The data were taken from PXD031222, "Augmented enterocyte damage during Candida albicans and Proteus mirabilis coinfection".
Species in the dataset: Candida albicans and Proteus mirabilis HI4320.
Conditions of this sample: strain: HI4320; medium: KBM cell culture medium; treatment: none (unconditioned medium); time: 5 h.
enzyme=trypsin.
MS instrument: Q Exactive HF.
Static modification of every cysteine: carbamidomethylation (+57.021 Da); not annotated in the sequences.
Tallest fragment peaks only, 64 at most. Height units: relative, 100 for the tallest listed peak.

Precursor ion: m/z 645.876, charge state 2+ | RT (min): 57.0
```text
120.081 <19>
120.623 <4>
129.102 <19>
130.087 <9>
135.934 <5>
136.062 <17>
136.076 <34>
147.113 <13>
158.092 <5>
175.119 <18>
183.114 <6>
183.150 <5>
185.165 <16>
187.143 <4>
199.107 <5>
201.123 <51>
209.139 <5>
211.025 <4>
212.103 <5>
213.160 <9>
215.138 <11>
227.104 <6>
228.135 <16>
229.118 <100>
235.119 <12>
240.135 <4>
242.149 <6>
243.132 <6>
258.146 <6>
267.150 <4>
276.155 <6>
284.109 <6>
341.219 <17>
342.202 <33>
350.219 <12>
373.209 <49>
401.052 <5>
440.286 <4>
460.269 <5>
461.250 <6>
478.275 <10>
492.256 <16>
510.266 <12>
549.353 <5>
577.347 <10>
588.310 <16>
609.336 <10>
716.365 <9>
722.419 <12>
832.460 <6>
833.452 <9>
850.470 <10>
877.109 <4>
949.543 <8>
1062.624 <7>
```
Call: VELVQIVHPEK, probability 99%
Calculated mass: 1289.7343 Da; Share of listed intensity explained: 71%; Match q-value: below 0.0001; Taxon: Proteus mirabilis; Neutral mass: 1289.737 Da; Stretches of unproven order: V1-E2
Fragment ions:
y1 147.113
y2 276.155
y3 373.209
y4 510.266
y5 609.336
y6 722.419
y7 850.470
y8 949.543
y9 1062.624
b2 229.118
b3 342.202
y1-H2O 129.102
y1-NH3 130.087
y2-H2O 258.146
y4-H2O 492.256
y7-H2O 832.460
y7-NH3 833.452
a2 201.123
int(LV-CO) 185.165
int(PE-CO) 199.107
int(LV) 213.160
int(EL-CO) 215.138
int(PE) 227.104
int(VQ) 228.135
int(HP) 235.119
int(QI) 242.149
int(EL) 243.132
int(LVQ) 341.219
int(IVH) 350.219
int(VQIV) 440.286
int(QIVH) 478.275